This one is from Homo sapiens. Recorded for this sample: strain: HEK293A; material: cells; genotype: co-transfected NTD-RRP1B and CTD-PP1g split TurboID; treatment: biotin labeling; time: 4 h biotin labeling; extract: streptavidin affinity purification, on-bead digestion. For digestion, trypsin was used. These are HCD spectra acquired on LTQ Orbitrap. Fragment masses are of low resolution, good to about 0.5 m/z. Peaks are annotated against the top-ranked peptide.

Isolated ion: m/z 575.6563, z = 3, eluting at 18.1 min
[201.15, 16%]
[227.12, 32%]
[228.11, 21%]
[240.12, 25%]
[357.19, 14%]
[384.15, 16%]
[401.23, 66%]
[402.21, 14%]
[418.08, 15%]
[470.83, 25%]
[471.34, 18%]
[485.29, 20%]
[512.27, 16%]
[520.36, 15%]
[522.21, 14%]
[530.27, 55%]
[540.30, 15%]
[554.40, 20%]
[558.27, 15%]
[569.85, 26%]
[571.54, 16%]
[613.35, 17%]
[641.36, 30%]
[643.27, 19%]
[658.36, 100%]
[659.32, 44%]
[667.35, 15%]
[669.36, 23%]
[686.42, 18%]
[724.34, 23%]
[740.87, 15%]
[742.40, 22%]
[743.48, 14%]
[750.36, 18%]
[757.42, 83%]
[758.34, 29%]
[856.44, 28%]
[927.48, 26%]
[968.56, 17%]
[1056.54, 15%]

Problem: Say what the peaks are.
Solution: y3 +PER 401.23, y3++ 201.15, y4 +E 530.27, y5 +Q 658.36, y6 +V 757.42, y7 +V 856.44, y8 +A 927.48, y9 +E 1056.54, y13++ 750.36, b2 +LL 227.12, b6 669.36, b9 +EAV 968.56, b9++ 485.29, y3-NH3 384.15, y4-H2O 512.27, y13-H2O++ 740.87, y5-NH3 or a6 641.36, precursor-H2O+++ 569.85, y3 isotope 402.21, y5 isotope 659.32, y6 isotope 758.34

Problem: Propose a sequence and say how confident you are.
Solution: LLEKGKEAVVQEPER
Est. probability: 99%

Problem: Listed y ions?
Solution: y3, y4, y5, y6, y7, y8, y9 and y13.

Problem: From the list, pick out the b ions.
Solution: b2, b6 and b9.

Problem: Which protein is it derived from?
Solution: Probable ATP-dependent RNA helicase DDX27 (DDX27, Q96GQ7), residues 605 to 619.

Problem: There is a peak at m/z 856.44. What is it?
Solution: The peak at m/z 856.44 belongs to y7, i.e. the last 7 residues (VVQEPER), charge 1+.